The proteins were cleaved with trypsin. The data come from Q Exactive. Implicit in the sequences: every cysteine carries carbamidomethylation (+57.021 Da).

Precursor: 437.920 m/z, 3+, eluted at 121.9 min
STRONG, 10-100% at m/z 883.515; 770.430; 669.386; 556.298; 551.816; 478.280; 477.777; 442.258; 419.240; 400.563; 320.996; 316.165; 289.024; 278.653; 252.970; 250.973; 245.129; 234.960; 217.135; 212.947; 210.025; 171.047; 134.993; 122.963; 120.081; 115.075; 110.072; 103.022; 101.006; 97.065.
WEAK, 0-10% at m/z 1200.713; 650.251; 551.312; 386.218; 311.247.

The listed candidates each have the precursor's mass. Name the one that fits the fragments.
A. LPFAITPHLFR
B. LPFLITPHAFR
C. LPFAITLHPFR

C: LPFAITLHPFR. Matched b and y ions per candidate: 6 for A, 2 for B and 9 for C.

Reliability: fairly confident, 90%
What each peak is: 110.072 = immonium H | 120.081 = immonium F | 278.653 = y4++ | 316.165 = int(PFA) | 419.240 = y3+ | 442.258 = y7++ | 477.777 = y8++ | 551.312 = y9++ | 556.298 = y4+ | 669.386 = y5+ | 770.430 = y6+ | 883.515 = y7+